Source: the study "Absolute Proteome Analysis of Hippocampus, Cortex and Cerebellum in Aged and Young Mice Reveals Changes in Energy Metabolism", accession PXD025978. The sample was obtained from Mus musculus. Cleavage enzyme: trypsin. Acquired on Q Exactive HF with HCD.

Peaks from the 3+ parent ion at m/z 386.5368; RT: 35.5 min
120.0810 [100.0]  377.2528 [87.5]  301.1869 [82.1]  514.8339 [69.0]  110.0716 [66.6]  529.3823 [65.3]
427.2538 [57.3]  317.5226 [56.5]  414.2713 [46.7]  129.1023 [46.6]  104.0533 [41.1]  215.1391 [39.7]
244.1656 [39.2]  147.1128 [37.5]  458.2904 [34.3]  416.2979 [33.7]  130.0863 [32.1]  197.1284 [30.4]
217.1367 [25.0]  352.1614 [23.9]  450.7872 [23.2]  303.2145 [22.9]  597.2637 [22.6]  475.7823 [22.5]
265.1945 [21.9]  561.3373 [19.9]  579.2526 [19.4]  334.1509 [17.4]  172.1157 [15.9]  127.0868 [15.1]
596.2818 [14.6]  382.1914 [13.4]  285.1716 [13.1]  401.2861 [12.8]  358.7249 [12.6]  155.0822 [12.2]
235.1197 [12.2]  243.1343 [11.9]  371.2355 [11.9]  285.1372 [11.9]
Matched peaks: immonium H 110.07; immonium F 120.08; y1-H2O 129.10; y1-NH3 130.09; y1 147.11; y2 244.17; y3 301.19; y4 414.27; y5 561.34; b6-H2O 579.25; b6 597.26
What it could be: {"GTHETAFLGPK": "99%"}
Modified residues: none; Elemental formula: C52H80N14O16; Calculated monoisotopic mass: 1156.5877 Da; Precursor mass error: +0.8 ppm; Explained intensity: 38%; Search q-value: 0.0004; Neutral mass: 1156.589 Da; Specificity: one end was not made by the enzyme; Stretches of unproven order: G1-A6